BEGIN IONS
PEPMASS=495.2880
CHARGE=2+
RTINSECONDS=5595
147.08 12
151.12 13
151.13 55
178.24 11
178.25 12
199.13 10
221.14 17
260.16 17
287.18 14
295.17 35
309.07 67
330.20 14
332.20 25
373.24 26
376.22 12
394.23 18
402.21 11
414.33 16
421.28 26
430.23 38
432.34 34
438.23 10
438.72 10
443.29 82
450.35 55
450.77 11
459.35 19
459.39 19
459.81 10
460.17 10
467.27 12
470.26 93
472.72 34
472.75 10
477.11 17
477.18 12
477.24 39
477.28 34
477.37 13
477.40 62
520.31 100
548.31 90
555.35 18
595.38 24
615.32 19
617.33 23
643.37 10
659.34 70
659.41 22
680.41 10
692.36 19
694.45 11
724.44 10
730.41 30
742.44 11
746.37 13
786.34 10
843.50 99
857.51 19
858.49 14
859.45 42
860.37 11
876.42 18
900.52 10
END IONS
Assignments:
  147.08 y2
  260.16 y3
  373.24 y4
  520.31 y5
  692.36 y7
  470.26 b5
  617.33 b6
  730.41 b7
  843.50 b8
  900.52 b9
Peptide call: ALIGDFLIGA
Confidence: confident
Runners-up: none close
Chemical formula: C47H76N10O13
Theoretical neutral mass: 988.5593 Da
Mass error: +2.1 ppm
Intensity explained: 25%
Bonds covered: 6 of 9
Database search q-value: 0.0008
Observed mass: 988.561 Da
Order not fixed by the main ion series: A1-I3, G4-D5

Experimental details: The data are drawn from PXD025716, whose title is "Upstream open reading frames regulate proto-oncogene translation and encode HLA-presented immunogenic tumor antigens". The material is from Homo sapiens. Protease: none. The spectra were recorded with CID fragmentation.